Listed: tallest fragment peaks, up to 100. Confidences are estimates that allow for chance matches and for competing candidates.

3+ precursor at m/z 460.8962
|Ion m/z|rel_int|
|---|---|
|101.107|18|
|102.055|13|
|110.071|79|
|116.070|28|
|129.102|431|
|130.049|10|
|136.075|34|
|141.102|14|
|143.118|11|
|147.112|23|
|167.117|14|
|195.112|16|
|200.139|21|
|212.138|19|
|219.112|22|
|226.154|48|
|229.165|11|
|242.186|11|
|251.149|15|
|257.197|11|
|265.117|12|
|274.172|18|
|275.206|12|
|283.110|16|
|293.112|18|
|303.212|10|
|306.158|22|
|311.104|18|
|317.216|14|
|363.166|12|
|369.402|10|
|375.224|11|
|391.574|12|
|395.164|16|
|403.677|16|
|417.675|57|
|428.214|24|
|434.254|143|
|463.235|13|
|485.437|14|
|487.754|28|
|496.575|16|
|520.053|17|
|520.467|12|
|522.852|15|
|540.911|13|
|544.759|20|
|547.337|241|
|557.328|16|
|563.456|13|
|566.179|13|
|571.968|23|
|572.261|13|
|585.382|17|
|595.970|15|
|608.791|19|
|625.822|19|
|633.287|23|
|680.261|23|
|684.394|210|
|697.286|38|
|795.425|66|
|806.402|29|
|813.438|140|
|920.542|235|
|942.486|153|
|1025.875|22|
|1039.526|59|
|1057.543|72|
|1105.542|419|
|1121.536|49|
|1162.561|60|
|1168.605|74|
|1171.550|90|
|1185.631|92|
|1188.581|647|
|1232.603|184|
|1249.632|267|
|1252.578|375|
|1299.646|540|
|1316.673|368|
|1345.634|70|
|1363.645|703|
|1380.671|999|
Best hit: KM(ox)YEEHLKRM [high]
Molecular formula: C59H97N17O17S2; Intensity explained: 48%; Bonds covered: 8 of 9; Protein's organism: Homo sapiens; Observed mass: 1379.667 Da; Stretches of unproven order: R9-M10
Annotated peaks: 101.107 -> a1+, 102.055 -> immonium E, 110.071 -> immonium H, 136.075 -> immonium Y, 212.138 -> b2-CH4SO+, 274.172 -> y4++, 306.158 -> y2+, 417.675 -> b6++, 434.254 -> y3+, 463.235 -> y7-NH3++, 544.759 -> y8-NH3++, 547.337 -> y4+, 633.287 -> b5-CH4SO+, 680.261 -> b5-NH3+, 684.394 -> y5+, 697.286 -> b5+, 795.425 -> y6-H2O+, 813.438 -> y6+, 942.486 -> y7+, 1105.542 -> y8+, 1188.581 -> y9-CH4SO+, 1252.578 -> y9+, 1380.671 -> precursor+

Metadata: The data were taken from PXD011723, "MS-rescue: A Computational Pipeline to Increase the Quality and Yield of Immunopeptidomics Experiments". Derived from Homo sapiens. Sample details: strain: Jurkat; material: cells; health: T-cell acute lymphoblastic leukemia; treatment: lysis with Triton X-100; dose: 0.113% (w/v); detergent concentration: high relative to critical micelle concentration; extract: HLA class I immunoprecipitation (W6/32); fraction: pooled odd fractions. Undigested sample; no protease applied. Note that the instrument was Orbitrap Fusion Lumos.